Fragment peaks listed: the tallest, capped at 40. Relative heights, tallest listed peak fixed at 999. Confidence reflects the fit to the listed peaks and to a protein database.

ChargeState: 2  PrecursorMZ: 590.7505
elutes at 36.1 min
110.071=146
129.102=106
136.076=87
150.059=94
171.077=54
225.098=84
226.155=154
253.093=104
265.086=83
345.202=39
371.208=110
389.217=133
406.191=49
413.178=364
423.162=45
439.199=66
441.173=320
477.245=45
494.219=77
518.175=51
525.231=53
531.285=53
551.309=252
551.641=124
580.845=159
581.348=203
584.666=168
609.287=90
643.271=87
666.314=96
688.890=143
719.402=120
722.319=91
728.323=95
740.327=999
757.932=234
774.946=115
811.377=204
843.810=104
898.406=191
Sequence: STDHPKYSDM - firm, 99%
Monoisotopic mass: 1179.4866 Da | Bonds covered: 6 of 9 | Neutral mass: 1179.486 Da | Termini: one end was not made by the enzyme
Peak assignments:
110.071=146 [imm(H)]
129.102=106 [unknown]
136.076=87 [imm(Y)]
150.059=94 [y1]
171.077=54 [b2-H2O]
225.098=84 [DH-CO internal]
226.155=154 [PK internal]
253.093=104 [DH internal]
265.086=83 [y2]
345.202=39 [unknown]
371.208=110 [unknown]
389.217=133 [PKY internal]
406.191=49 [b7-H2O++]
413.178=364 [a4]
423.162=45 [b4-H2O]
439.199=66 [y7++]
441.173=320 [b4]
477.245=45 [unknown]
494.219=77 [unknown]
518.175=51 [unknown]
525.231=53 [unknown]
531.285=53 [unknown]
551.309=252 [unknown]
551.641=124 [unknown]
580.845=159 [unknown]
581.348=203 [unknown]
584.666=168 [unknown]
609.287=90 [unknown]
643.271=87 [y5]
666.314=96 [b6]
688.890=143 [unknown]
719.402=120 [unknown]
722.319=91 [y6-H2O]
728.323=95 [unknown]
740.327=999 [y6]
757.932=234 [unknown]
774.946=115 [unknown]
811.377=204 [b7-H2O]
843.810=104 [unknown]
898.406=191 [b8-H2O]

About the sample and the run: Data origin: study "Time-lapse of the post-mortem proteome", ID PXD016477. The specimen is from Mus musculus. Experimental condition: strain: CBB6F1; material: mandible (dentary); genotype: wild type; treatment: post-mortem at 21 °C; time: 24 h post-mortem. Enzyme: trypsin. Instrument | Q Exactive.